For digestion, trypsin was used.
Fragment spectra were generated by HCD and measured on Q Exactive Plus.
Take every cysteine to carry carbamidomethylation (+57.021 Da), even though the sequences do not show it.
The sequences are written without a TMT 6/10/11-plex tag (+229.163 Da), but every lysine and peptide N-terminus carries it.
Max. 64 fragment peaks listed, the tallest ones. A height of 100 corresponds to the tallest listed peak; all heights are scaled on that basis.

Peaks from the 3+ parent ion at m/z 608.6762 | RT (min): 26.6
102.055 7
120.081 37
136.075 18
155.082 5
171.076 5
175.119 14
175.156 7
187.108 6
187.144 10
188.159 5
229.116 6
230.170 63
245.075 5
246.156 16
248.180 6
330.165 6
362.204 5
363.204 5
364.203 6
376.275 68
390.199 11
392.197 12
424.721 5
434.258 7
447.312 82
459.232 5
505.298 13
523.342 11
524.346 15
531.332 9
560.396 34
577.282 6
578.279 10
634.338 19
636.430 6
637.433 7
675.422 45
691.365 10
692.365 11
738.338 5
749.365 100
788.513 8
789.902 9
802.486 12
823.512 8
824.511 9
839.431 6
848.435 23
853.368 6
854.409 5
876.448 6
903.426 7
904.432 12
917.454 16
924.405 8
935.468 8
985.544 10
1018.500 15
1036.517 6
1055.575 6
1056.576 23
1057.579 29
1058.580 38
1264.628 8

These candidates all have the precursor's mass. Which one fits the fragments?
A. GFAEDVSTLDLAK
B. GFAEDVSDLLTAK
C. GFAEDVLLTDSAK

A
Count of matched b and y ions: 13 for A, 8 for B and 7 for C.

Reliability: secure, 99%
Fragment assignments: 749.365 -> b5, 447.312 -> y2, 376.275 -> y1, 230.170 -> cleaved tag, 675.422 -> y4, 120.081 -> imm(F), 560.396 -> y3, 848.435 -> b6, 634.338 -> b4, 917.454 -> b7-H2O, 1018.500 -> b8-H2O, 505.298 -> b3, 935.468 -> b7, 1264.628 -> b10, 788.513 -> y5, 434.258 -> b2, 102.055 -> imm(E), 330.165 -> internal TLD, 229.116 -> internal LD, 1036.517 -> b8, 187.108 -> internal VS, 245.075 -> internal ED